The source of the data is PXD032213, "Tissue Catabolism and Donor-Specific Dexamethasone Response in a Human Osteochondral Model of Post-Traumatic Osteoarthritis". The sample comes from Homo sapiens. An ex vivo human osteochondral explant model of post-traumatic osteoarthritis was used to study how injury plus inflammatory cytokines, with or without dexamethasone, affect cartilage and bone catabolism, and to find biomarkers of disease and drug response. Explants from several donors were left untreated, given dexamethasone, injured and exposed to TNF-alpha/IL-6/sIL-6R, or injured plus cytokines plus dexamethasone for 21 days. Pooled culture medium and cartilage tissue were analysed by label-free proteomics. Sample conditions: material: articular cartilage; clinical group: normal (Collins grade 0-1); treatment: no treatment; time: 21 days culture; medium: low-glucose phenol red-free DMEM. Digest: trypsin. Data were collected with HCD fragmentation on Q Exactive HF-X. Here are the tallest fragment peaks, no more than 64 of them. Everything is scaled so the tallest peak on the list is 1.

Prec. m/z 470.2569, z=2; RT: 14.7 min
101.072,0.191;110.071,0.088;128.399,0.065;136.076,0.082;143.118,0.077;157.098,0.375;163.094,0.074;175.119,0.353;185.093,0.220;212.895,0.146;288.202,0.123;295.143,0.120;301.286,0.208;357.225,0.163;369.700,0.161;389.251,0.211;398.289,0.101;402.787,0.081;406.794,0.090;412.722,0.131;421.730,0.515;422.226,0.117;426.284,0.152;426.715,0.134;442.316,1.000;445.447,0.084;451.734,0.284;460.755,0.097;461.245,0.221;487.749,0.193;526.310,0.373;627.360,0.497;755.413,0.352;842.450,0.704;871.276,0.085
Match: PSQTHTIR 99%
Elemental formula: C39H66N14O13; Theoretical neutral mass: 938.4934 Da; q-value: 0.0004; Source protein: Proteoglycan 4 (PRG4, Q92954); Protein's organism: Homo sapiens
Assignments:
imm. Q 101.072
imm. H 110.071
a2 157.098
y1 175.119
b2 185.093
y2 288.202
b3-H2O 295.143
y6-NH3(2+) 369.700
y3 389.251
y7-H2O(2+) 412.722
y7(2+) 421.730
p-H2O(2+) 461.245
y4 526.310
y5 627.360
y6 755.413
y7 842.450